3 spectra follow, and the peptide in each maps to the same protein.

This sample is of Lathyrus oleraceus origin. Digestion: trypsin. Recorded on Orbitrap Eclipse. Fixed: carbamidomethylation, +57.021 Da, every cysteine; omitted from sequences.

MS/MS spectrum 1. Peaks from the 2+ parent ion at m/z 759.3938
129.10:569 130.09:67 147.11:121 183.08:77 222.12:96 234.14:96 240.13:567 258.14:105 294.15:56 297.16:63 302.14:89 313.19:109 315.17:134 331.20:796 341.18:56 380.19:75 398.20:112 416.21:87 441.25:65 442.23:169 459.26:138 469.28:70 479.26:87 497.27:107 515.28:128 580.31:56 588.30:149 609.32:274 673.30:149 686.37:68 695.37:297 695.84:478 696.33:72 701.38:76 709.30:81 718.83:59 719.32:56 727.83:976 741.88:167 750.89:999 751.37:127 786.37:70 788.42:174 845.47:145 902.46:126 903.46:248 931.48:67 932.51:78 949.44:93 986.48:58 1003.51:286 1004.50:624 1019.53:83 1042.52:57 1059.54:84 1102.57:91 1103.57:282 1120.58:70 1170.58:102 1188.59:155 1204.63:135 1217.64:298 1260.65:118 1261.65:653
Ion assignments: 147.11 [y1]; 234.14 [y2]; 331.20 [y3]; 459.26 [y4]; 588.30 [y5]; 701.38 [y6]; 788.42 [y7]; 902.46 [y8]; 1003.51 [y9]; 1102.57 [y10]; 1260.65 [y12]; 258.14 [b2]; 315.17 [b3]; 416.21 [b4]; 515.28 [b5]; 1059.54 [b10]; 129.10 [y1-H2O]; 130.09 [y1-NH3]; 313.19 [y3-H2O]; 441.25 [y4-H2O]; 442.23 [y4-NH3]; 986.48 [y9-NH3]; 686.37 [y13-NH3²⁺]; 240.13 [b2-H2O]; 297.16 [b3-H2O]; 398.20 [b4-H2O]; 497.27 [b5-H2O]; 1042.52 [b10-NH3]; 1170.58 [b11-NH3]; 750.89 [p-NH3²⁺]
Candidate: EKGTVTNSIEQPSK (firm, 99%)

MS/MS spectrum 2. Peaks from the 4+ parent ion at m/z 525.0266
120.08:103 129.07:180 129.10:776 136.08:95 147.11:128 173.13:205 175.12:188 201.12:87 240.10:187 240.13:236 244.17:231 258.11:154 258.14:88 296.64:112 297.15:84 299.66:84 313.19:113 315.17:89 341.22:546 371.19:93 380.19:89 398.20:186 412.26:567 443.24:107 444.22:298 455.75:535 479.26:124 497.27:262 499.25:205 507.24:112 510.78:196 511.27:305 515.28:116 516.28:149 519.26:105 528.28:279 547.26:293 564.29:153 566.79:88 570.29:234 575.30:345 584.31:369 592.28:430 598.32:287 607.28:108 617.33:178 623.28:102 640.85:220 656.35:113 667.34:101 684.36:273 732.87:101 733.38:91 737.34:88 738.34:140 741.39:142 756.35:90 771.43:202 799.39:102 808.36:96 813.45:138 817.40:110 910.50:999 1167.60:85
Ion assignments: 147.11 [y1]; 244.17 [y2]; 341.22 [y3]; 412.26 [y4]; 598.32 [y6]; 299.66 [y6²⁺]; 813.45 [y8]; 910.50 [y9]; 455.75 [y9²⁺]; 1167.60 [y11]; 584.31 [y11²⁺]; 640.85 [y12²⁺]; 684.36 [y13²⁺]; 741.39 [y14²⁺]; 528.28 [y15³⁺]; 258.14 [b2]; 315.17 [b3]; 515.28 [b5]; 817.40 [b8]; 129.10 [y1-H2O]; 510.78 [y10-H2O²⁺]; 511.27 [y10-NH3²⁺]; 575.30 [y11-H2O²⁺]; 732.87 [y14-NH3²⁺]; 240.13 [b2-H2O]; 297.15 [b3-H2O]; 398.20 [b4-H2O]; 497.27 [b5-H2O]; 799.39 [b8-H2O]; 173.13 [TV-CO internal]; 201.12 [TV internal]; 240.10 [EQ-H2O internal]; 258.11 [EQ internal]; 313.19 [PSK internal]; 371.19 [IEQ internal]; 499.25 [PSKAD internal]; 570.29 [PSKADA internal]
Candidate: EKGTVTNSIEQPSKADAPPK (firm, 99%)

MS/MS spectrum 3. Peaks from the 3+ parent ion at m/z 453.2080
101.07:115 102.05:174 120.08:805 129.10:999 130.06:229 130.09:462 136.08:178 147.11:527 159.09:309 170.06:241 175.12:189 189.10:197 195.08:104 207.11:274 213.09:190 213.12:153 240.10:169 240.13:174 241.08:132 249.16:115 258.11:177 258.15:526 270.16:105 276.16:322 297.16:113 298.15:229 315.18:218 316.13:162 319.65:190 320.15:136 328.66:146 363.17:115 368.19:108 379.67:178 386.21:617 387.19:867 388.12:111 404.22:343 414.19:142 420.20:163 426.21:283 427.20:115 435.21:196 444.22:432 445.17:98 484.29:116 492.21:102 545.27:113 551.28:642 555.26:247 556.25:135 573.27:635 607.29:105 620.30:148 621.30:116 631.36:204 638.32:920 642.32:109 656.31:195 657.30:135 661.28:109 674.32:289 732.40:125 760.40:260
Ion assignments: 147.11 [y1]; 276.16 [y2]; 404.22 [y3]; 551.28 [y4]; 638.32 [y5]; 315.18 [b2]; 444.22 [b3]; 573.27 [b4]; 129.10 [y1-H2O]; 130.09 [y1-NH3]; 258.15 [y2-H2O]; 386.21 [y3-H2O]; 387.19 [y3-NH3]; 620.30 [y5-H2O]; 621.30 [y5-NH3]; 298.15 [b2-NH3]; 426.21 [b3-H2O]; 427.20 [b3-NH3]; 555.26 [b4-H2O]; 656.31 [b5-CH4SO]; 545.27 [a4]; 240.10 [QE-H2O internal]; 258.11 [QE internal]; 316.13 [WE internal]; 363.17 [SFQ internal]; 445.17 [WEE internal]; 492.21 [SFQE internal]; 101.07 [imm(Q)]; 102.05 [imm(E)]; 120.08 [imm(F)]; 159.09 [imm(W)]
Candidate: KWEEM[+15.9949]SFQEK (firm, 99%)

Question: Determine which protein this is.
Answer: Transmembrane protein (KIW84_042992, A0A9D4XG29, Pisum sativum).

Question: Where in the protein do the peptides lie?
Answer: EKGTVTNSIEQPSK (97-110), EKGTVTNSIEQPSKADAPPK (97-116), KWEEMSFQEK (117-126).

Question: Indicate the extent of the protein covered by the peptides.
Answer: Residue count: 30 covered of 184 total (16%).